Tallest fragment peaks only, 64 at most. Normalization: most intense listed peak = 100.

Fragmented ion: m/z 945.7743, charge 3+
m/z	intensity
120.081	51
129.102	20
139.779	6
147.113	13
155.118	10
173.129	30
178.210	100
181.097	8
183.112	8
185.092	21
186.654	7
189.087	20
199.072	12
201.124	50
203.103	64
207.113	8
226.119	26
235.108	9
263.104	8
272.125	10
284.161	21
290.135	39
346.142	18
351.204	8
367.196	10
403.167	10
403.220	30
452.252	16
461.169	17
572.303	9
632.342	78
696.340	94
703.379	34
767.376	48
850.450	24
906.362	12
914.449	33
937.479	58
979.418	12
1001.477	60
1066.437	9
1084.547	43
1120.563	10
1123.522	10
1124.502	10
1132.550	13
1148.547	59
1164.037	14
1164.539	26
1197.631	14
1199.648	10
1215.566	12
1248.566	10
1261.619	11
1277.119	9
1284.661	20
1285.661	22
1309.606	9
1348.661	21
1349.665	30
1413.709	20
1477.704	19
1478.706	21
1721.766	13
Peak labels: none
Ranked matches: no reliable match
Precursor neutral mass: 2834.301 Da

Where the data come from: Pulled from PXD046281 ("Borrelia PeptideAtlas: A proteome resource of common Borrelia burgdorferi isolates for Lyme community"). Sample source (organism): Borreliella burgdorferi. Sample details: run type: fraction series; strain: B31-5A4; extract: total proteome, high pH reversed-phase fractionation; fraction: fraction 14.